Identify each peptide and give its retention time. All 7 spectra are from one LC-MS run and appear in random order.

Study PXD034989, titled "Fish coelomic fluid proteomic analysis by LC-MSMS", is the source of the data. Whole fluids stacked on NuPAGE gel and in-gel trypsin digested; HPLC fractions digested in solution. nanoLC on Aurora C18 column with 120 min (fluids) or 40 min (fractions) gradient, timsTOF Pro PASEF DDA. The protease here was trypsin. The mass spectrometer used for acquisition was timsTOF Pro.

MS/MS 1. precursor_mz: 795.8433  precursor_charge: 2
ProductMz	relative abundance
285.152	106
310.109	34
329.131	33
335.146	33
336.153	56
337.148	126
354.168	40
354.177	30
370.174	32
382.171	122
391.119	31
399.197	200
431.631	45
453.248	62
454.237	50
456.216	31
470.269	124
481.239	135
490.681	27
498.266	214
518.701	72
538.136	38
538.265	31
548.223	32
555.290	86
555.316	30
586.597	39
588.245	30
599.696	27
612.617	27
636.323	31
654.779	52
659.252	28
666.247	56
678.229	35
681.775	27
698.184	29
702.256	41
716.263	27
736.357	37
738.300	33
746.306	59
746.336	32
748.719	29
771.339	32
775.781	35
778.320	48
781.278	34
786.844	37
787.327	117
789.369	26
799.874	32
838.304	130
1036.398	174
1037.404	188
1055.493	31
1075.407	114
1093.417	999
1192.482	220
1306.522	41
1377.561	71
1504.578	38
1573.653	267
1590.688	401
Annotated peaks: 335.15 y2, 666.25 y5, 781.28 y6, 838.30 y7, 1036.40 y9, 518.70 y9++, 1093.42 y10, 1192.48 y11, 1306.52 y12, 1377.56 y13, 746.31 y14++, 285.15 b3, 399.20 b4, 498.27 b5, 555.29 b6, 1075.41 y10-H2O, 382.17 b4-NH3, 481.24 b5-NH3, 538.27 b6-NH3, 736.36 b8-NH3, 470.27 a5, 786.84 precursor-H2O++, 787.33 precursor-NH3++, 1037.40 y9 13C
Call: VNANVGPTGDESDC(cam)R
Posterior probability: 99%
Elution time: 18.5 minutes

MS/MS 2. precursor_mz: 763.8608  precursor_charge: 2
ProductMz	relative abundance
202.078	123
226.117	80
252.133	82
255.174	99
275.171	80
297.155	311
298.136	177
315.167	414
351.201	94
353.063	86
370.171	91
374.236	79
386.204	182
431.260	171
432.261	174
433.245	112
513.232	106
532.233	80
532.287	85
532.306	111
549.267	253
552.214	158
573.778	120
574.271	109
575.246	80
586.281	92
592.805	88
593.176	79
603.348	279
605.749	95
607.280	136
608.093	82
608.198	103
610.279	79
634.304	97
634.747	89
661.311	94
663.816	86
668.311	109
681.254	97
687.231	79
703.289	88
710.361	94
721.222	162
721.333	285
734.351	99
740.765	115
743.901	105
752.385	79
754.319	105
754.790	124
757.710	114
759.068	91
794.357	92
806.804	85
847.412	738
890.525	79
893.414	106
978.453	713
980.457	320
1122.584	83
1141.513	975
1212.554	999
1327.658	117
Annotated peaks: 374.24 y3, 431.26 y4, 532.31 y5, 603.35 y6, 847.41 y8, 978.45 y9, 1141.51 y10, 1212.55 y11, 202.08 b2, 315.17 b3, 386.20 b4, 549.27 b5, 297.16 b3-H2O, 298.14 b3-NH3, 532.23 b5-NH3
Call: NSIAYMDEATGNLK
Posterior probability: 99%
Elution time: 49.7 minutes

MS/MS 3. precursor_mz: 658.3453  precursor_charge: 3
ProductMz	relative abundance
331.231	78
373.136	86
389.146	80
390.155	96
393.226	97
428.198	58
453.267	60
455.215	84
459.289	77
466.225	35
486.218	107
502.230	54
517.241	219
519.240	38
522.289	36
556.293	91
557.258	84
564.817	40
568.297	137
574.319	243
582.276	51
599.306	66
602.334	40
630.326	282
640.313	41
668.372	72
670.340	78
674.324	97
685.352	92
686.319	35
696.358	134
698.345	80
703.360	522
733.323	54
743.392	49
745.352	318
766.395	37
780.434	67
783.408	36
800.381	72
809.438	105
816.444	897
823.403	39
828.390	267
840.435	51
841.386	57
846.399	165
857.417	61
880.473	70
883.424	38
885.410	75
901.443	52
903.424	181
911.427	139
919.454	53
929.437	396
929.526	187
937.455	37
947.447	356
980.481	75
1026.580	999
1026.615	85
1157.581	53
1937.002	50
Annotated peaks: 331.23 y3, 459.29 y4, 574.32 y5, 703.36 y6, 816.44 y7, 929.53 y8, 1026.58 y9, 517.24 b4, 630.33 b5, 745.35 b6, 846.40 b7, 947.45 b8, 1157.58 b10, 685.35 y6-H2O, 828.39 b7-H2O, 929.44 b8-H2O, 602.33 a5, 919.45 a8, 373.14 int EDQ, 389.15 int DLC(cam), 453.27 int PLLE, 486.22 int LEDQ, 502.23 int DLC(cam)L, 568.30 int PLLED, 696.36 int PLLEDQ
Call: KDLC(cam)LDTTPLLEDQIAK
Posterior probability: 99%
Elution time: 67.0 minutes

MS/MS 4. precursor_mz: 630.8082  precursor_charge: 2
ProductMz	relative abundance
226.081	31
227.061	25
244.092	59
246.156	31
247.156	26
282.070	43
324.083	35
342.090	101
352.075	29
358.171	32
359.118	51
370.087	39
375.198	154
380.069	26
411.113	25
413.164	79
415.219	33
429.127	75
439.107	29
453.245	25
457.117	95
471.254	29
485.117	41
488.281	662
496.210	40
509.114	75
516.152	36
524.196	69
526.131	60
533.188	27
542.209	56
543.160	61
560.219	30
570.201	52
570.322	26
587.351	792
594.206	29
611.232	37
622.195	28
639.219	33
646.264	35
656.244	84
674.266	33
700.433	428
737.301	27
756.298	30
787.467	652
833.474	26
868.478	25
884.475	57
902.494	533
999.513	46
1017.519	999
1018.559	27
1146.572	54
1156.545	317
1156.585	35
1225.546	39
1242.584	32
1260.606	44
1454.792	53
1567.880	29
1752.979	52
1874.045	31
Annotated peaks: 246.16 y2, 375.20 y3, 488.28 y4, 587.35 y5, 700.43 y6, 787.47 y7, 902.49 y8, 1017.52 y9, 1146.57 y10, 244.09 b2, 359.12 b3, 674.27 b6, 358.17 y3-NH3, 471.25 y4-NH3, 570.32 y5-NH3, 884.48 y8-H2O, 999.51 y9-H2O, 226.08 b2-H2O, 342.09 b3-NH3, 457.12 b4-NH3, 543.16 b5-H2O, 656.24 b6-H2O, 756.30 b7-NH3, 646.26 a6, 1260.61 precursor, 415.22 int DSLV
Call: NEDDSLVLEAR
Posterior probability: 99%
Elution time: 39.6 minutes

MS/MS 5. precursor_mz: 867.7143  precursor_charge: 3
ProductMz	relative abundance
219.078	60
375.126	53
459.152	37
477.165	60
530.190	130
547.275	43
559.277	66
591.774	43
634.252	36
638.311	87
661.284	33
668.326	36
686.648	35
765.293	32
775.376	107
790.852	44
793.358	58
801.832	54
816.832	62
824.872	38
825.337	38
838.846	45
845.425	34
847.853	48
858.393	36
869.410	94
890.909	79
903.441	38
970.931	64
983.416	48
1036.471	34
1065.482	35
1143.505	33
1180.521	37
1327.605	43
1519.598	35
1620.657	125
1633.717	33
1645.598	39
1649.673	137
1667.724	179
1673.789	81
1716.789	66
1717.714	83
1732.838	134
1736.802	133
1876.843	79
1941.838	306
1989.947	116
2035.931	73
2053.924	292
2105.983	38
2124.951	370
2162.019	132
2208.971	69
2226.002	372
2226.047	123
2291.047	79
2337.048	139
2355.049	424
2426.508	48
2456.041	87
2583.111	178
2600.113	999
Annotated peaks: 638.31 y5, 775.38 y6, 790.85 y12++, 1667.72 y13, 890.91 y14++, 970.93 y15++, 2053.92 y16, 2124.95 y17, 2226.00 y18, 2355.05 y19, 477.17 b4, 661.28 b6, 1876.84 y15-CH4SO, 2035.93 y16-H2O, 2162.02 y18-CH4SO, 2208.97 y18-NH3, 2291.05 y19-CH4SO, 2337.05 y19-H2O, 459.15 b4-H2O, 530.19 b5-H2O, 219.08 a2
Call: DMETALC(cam)LSHDFFC(cam)VHSEM(ox)KK
Posterior probability: 99%
Elution time: 68.7 minutes

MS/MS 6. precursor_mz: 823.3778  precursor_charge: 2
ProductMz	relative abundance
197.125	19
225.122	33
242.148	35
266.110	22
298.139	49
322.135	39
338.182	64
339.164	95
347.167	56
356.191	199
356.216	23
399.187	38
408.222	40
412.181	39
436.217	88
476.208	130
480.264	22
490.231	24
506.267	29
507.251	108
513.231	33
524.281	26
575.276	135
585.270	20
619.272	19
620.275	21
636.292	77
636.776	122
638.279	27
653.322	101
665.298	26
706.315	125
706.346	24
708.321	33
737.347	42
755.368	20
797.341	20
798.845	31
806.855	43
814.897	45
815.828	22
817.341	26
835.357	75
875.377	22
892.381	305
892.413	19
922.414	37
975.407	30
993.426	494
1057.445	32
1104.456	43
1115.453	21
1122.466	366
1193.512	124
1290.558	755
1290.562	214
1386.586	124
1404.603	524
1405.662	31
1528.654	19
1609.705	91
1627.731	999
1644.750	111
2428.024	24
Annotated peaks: 347.17 y3, 476.21 y4, 575.28 y5, 706.32 y6, 835.36 y7, 892.38 y8, 993.43 y9, 1122.47 y10, 1193.51 y11, 1290.56 y12, 1404.60 y13, 242.15 b2, 356.19 b3, 524.28 b5, 653.32 b6, 817.34 y7-H2O, 975.41 y9-H2O, 1104.46 y10-H2O, 636.78 y12-H2O++, 1386.59 y13-H2O, 225.12 b2-NH3, 338.18 b3-H2O, 339.16 b3-NH3, 436.22 b4-NH3, 506.27 b5-H2O, 507.25 b5-NH3, 636.29 b6-NH3, 737.35 b7-NH3, 922.41 b9-H2O, 298.14 int PAE, 399.19 int PAET, 412.18 int NPAE
Call: QLNPAETGEMVEGDR
Posterior probability: 99%
Elution time: 41.6 minutes

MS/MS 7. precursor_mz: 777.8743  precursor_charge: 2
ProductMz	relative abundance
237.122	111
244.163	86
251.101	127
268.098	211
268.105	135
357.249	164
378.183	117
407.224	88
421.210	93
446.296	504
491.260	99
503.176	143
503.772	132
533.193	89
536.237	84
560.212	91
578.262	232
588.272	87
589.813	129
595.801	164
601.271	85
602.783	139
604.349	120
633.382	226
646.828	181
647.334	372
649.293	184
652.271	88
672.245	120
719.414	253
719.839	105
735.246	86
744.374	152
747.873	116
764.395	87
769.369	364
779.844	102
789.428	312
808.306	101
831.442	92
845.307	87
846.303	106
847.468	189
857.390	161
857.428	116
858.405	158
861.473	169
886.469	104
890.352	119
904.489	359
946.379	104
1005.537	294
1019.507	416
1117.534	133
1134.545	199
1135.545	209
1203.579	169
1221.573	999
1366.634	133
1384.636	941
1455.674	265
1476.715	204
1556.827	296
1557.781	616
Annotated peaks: 446.30 y4, 719.41 y6, 847.47 y7, 904.49 y8, 1019.51 y9, 1134.55 y10, 1221.57 y11, 1384.64 y12, 1455.67 y13, 421.21 b4, 536.24 b5, 886.47 y8-H2O, 1203.58 y11-H2O, 602.78 y11-NH3++, 1366.63 y12-H2O, 719.84 y13-NH3++, 769.37 precursor-NH3++, 251.10 int YS, 1135.55 y10 13C
Call: VAYSDDGQSWSIVK
Posterior probability: 99%
Elution time: 52.7 minutes